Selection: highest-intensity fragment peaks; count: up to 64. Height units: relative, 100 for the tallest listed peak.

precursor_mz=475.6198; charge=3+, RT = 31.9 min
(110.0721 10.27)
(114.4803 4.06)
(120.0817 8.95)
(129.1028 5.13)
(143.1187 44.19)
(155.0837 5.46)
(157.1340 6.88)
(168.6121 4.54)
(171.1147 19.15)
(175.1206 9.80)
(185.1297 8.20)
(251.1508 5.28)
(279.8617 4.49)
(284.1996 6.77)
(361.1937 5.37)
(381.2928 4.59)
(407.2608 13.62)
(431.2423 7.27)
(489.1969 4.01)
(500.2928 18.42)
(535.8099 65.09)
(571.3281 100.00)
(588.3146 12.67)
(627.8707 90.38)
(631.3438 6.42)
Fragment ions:
175.1206  y1 +R
431.2423  y4 +GQA
407.2608  y7(2+) +RLL
500.2928  y9(2+) +AD
535.8099  y10(2+) +A
571.3281  y11(2+) +A
627.8707  y12(2+) +L
171.1147  b2 +GI
284.1996  b3 +L
143.1187  a2
157.1340  internal LA-CO
185.1297  internal LA
Peptide call: GILAAADRLLGQAR
Posterior probability: 99%
Mods: none
Monoisotopic mass: 1423.8259 Da
Precursor mass error: +8.1 ppm
Matched intensity: 83%
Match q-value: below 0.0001
Source protein: 1-deoxy-D-xylulose-5-phosphate synthase (dxs, A0A8S0WGR8)
Location: 611-624
Species: Acididesulfobacillus acetoxydans
Observed mass: 1423.838 Da
Stretches of unproven order: G1-I2, A6-D7, R8-L10, G11-A13

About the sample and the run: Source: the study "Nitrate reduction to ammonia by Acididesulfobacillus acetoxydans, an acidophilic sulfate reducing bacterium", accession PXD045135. Sample from Acididesulfobacillus acetoxydans. Sample details: strain: DSM 29876; material: cells; medium: anoxic basal medium with glycerol and yeast extract; time: mid-exponential phase; treatment: nitrate as electron acceptor (20 mM nitrate). Protease for the digest: trypsin. Note that the data were acquired on Orbitrap Exploris 480 with HCD fragmentation.